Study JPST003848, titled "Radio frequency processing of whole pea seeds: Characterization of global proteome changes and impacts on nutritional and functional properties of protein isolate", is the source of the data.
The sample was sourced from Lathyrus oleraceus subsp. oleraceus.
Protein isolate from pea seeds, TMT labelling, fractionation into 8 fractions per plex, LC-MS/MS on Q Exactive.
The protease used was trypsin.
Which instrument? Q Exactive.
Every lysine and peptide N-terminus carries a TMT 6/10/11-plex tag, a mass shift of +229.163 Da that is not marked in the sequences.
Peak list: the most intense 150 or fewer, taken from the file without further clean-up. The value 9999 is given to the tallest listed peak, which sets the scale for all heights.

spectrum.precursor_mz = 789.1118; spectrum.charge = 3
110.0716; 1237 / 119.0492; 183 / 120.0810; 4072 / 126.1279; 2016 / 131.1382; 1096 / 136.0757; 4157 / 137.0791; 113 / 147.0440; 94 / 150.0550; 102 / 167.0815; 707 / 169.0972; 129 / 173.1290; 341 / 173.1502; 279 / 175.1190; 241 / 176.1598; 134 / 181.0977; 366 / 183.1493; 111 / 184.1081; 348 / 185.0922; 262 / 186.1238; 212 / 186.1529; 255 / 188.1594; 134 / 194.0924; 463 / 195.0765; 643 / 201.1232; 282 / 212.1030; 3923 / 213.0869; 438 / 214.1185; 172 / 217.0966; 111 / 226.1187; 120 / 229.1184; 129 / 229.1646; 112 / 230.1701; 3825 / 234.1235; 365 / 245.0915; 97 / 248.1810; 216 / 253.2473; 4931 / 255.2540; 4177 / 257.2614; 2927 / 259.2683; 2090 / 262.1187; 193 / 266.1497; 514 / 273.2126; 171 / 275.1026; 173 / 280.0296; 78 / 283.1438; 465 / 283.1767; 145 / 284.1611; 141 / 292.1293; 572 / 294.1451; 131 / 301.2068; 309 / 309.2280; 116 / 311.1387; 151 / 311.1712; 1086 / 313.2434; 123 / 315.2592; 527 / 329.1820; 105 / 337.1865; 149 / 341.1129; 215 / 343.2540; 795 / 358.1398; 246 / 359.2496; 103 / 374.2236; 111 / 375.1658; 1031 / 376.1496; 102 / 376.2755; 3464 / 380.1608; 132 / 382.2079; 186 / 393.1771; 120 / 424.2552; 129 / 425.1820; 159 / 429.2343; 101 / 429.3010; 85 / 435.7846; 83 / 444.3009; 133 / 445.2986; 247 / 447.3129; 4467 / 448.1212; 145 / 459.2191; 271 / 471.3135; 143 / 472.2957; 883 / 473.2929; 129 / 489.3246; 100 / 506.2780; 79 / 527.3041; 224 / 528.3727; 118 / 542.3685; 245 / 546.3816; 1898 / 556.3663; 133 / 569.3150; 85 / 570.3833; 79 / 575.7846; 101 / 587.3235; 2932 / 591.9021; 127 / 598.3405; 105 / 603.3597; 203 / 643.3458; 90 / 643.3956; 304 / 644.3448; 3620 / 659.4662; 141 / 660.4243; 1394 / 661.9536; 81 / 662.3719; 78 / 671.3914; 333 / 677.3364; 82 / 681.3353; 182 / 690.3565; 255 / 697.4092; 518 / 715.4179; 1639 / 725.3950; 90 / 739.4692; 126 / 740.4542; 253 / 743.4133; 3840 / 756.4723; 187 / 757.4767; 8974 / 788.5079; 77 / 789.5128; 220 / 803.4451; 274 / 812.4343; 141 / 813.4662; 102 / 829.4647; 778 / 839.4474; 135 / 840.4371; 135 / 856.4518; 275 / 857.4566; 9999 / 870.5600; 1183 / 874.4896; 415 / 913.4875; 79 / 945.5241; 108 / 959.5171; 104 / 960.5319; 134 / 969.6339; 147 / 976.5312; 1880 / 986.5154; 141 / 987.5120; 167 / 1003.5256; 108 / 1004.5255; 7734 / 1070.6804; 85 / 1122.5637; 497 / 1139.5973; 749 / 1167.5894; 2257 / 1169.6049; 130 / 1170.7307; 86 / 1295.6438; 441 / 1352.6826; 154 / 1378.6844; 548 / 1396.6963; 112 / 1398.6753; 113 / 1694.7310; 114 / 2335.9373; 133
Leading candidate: LEDGVNFYQTVIPNVAK, secure
Mods: only the fixed ones
Chemical formula: C103[13C]8H175N23[15N]2O31
Theoretical neutral mass: 2364.3095 Da
Matched intensity: 74%
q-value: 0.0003
Protein match: Protein disulfide-isomerase (KIW84_076133, A0A9D4VVN5)
Precursor neutral mass: 2364.314 Da
Order not fixed by the main ion series: none
Fragment assignments:
857.4566: b6
757.4767: y5
1004.5255: b7
447.3129: y2
136.0757: immonium Y
120.0810: immonium F
212.1030: int PN
743.4133: b5
230.1701: cleaved tag
644.3448: b4
376.2755: y1
587.3235: b3
1167.5894: b8
126.1279: reporter ion
546.3816: y3
976.5312: a7
715.4179: a5
660.4243: y4
870.5600: y6
131.1382: reporter ion
311.1712: int PNV
375.1658: int YQT-H2O
472.2957: b2
343.2540: b1
829.4647: a6
1139.5973: a8
292.1293: int YQ
1378.6844: b10-H2O
315.2592: a1
283.1438: int FY-CO
1295.6438: b9
234.1235: int NF-CO
184.1081: int PN-CO
173.1290: int TV-CO
643.3956: y4-NH3
201.1232: int TV
803.4451: y12-NH3++
740.4542: y5-NH3
186.1238: int VN-CO
262.1187: int NF
382.2079: int PNVA
214.1185: int VN
987.5120: b7-H2O 13C
425.1820: int NFY
311.1387: int FY
969.6339: y7
986.5154: b7-H2O
839.4474: b6-H2O
840.4371: b6-NH3
444.3009: a2
424.2552: int VIPN
393.1771: int YQT
528.3727: y3-H2O
137.0791: immonium Y 13C
1396.6963: b10
1003.5256: y16-NH3++
329.1820: int QTV
359.2496: y1-NH3
429.3010: y2-H2O
569.3150: b3-H2O
1070.6804: y8
435.7846: y6++